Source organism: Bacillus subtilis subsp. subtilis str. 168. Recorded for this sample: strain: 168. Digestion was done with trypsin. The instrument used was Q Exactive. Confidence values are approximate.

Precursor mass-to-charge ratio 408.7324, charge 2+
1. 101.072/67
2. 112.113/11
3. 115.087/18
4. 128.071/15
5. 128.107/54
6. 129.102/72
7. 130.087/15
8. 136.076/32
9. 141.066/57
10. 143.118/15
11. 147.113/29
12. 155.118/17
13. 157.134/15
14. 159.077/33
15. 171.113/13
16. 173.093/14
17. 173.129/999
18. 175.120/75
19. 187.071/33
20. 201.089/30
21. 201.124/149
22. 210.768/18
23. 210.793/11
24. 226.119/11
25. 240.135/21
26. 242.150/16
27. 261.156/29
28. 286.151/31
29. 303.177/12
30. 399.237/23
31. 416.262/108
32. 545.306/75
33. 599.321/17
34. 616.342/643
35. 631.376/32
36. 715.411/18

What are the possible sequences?
TVAELQR, 99%

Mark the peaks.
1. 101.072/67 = imm Q
2. 112.113/11 = ?
3. 115.087/18 = ?
4. 128.071/15 = ?
5. 128.107/54 = ?
6. 129.102/72 = ?
7. 130.087/15 = ?
8. 136.076/32 = ?
9. 141.066/57 = ?
10. 143.118/15 = int VA-28
11. 147.113/29 = ?
12. 155.118/17 = ?
13. 157.134/15 = ?
14. 159.077/33 = ?
15. 171.113/13 = int VA
16. 173.093/14 = int AE-28
17. 173.129/999 = a2
18. 175.120/75 = y1
19. 187.071/33 = ?
20. 201.089/30 = int AE
21. 201.124/149 = b2
22. 210.768/18 = ?
23. 210.793/11 = ?
24. 226.119/11 = ?
25. 240.135/21 = ?
26. 242.150/16 = int LQ
27. 261.156/29 = ?
28. 286.151/31 = y2-17
29. 303.177/12 = y2
30. 399.237/23 = y3-17
31. 416.262/108 = y3
32. 545.306/75 = y4
33. 599.321/17 = y5-17
34. 616.342/643 = y5
35. 631.376/32 = ?
36. 715.411/18 = y6

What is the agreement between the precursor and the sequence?
Calculated m/z 408.7323 implies an error of +0.2 ppm.

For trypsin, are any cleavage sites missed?
Missed sites: 0.

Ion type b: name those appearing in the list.
b2.